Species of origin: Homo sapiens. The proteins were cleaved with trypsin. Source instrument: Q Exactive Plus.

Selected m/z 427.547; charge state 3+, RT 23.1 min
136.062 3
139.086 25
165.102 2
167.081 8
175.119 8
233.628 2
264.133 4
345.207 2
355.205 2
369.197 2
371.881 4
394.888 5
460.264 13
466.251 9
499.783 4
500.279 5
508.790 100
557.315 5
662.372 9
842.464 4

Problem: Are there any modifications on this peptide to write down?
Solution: Yes, phosphorylation on S1.

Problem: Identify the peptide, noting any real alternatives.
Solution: S[+79.9663]PPTRPVPGHR, 99%

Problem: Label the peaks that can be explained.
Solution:
175.119	y1 +R
369.197	y3 +GH
466.251	y4 +P
233.628	y4++
662.372	y6 +PV
460.264	y8++ +TR
508.790	y9++ +P
557.315	y10++ +P
371.881	y10+++
499.783	y9-H2O++
500.279	y9-NH3++
167.081	b2-H3PO4
264.133	b3-H3PO4
394.888	precursor-H3PO4+++
355.205	internal-PTR